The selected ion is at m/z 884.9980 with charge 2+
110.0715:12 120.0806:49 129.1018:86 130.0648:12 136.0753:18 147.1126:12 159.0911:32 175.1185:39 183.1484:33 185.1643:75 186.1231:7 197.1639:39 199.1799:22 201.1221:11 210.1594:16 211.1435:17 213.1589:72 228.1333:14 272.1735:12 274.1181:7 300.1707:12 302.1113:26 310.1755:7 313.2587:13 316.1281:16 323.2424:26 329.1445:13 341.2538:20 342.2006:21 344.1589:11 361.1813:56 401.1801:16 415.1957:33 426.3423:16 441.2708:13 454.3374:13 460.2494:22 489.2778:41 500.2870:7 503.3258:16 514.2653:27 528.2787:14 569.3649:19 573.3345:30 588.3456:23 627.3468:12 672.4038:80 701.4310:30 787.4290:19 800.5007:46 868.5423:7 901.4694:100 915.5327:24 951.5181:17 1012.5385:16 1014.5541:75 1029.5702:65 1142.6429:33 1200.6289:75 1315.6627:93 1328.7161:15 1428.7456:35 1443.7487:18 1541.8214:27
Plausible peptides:
1) KVLIDWINDVLVGER (confidence 0.99)
Mods: none
Calculated monoisotopic mass: 1767.9883 Da
Precursor mass error: -3.9 ppm
Bonds covered: 12 of 14
Protein: Alpha-parvin (PARVA, Q9NVD7)
Taxon: Homo sapiens
Precursor neutral mass: 1767.981 Da
Order not fixed by the main ion series: K1-V2, G13-E14
Annotated peaks:
110.0715 12 unassigned
120.0806 49 unassigned
129.1018 86 unassigned
130.0648 12 unassigned
136.0753 18 unassigned
147.1126 12 unassigned
159.0911 32 Imm-W
175.1185 39 y1
183.1484 33 unassigned
185.1643 75 int VL-CO
186.1231 7 unassigned
197.1639 39 unassigned
199.1799 22 unassigned
201.1221 11 unassigned
210.1594 16 b2-H2O
211.1435 17 b2-NH3
213.1589 72 int VL
228.1333 14 int IN
272.1735 12 int WI-CO
274.1181 7 int DW-CO
300.1707 12 int WI
302.1113 26 int DW
310.1755 7 unassigned
313.2587 13 a3
316.1281 16 unassigned
323.2424 26 b3-H2O
329.1445 13 int NDV
341.2538 20 b3
342.2006 21 int LID
344.1589 11 y3-NH3
361.1813 56 y3
401.1801 16 unassigned
415.1957 33 int IDW
426.3423 16 a4
441.2708 13 int VLID
454.3374 13 b4
460.2494 22 y4
489.2778 41 unassigned
500.2870 7 unassigned
503.3258 16 unassigned
514.2653 27 unassigned
528.2787 14 int LIDW
569.3649 19 b5
573.3345 30 y5
588.3456 23 unassigned
627.3468 12 unassigned
672.4038 80 y6
701.4310 30 unassigned
787.4290 19 y7
800.5007 46 unassigned
868.5423 7 unassigned
901.4694 100 y8
915.5327 24 unassigned
951.5181 17 unassigned
1012.5385 16 unassigned
1014.5541 75 y9
1029.5702 65 unassigned
1142.6429 33 unassigned
1200.6289 75 y10
1315.6627 93 y11
1328.7161 15 unassigned
1428.7456 35 y12
1443.7487 18 unassigned
1541.8214 27 y13

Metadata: Sample source (organism): Homo sapiens. The fragmentation method was HCD.